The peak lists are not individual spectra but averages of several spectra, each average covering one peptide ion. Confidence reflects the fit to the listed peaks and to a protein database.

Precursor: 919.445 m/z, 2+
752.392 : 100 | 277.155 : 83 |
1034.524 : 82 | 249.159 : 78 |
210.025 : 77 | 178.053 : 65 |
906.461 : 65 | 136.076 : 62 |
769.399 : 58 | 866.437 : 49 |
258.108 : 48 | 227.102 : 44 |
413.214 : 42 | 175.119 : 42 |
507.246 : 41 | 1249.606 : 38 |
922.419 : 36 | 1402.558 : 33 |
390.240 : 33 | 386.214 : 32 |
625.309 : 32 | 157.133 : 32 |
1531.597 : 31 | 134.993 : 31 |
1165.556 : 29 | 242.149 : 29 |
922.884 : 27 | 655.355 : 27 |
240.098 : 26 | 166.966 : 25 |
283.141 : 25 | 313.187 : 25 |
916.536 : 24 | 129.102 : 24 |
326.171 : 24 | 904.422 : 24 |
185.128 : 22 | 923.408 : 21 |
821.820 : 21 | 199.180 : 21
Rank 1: KALQECMQHNFSVFR
How sure: 0.90
Mods: none
Share of listed intensity explained: 20%
Bonds covered: 6 of 14
Species: Escherichia coli
Matched peaks:
752.392 : 100 (?) | 277.155 : 83 (?) |
1034.524 : 82 (y8) | 249.159 : 78 (?) |
210.025 : 77 (?) | 178.053 : 65 (?) |
906.461 : 65 (y7) | 136.076 : 62 (?) |
769.399 : 58 (y6) | 866.437 : 49 (?) |
258.108 : 48 (?) | 227.102 : 44 (?) |
413.214 : 42 (?) | 175.119 : 42 (y1) |
507.246 : 41 (?) | 1249.606 : 38 (?) |
922.419 : 36 (?) | 1402.558 : 33 (?) |
390.240 : 33 (?) | 386.214 : 32 (?) |
625.309 : 32 (?) | 157.133 : 32 (?) |
1531.597 : 31 (?) | 134.993 : 31 (?) |
1165.556 : 29 (y9) | 242.149 : 29 (?) |
922.884 : 27 (?) | 655.355 : 27 (y5) |
240.098 : 26 (?) | 166.966 : 25 (?) |
283.141 : 25 (?) | 313.187 : 25 (internal ALQ) |
916.536 : 24 (?) | 129.102 : 24 (?) |
326.171 : 24 (?) | 904.422 : 24 (?) |
185.128 : 22 (?) | 923.408 : 21 (?) |
821.820 : 21 (?) | 199.180 : 21 (?)

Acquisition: Biological source: Escherichia coli. Fragmented by HCD.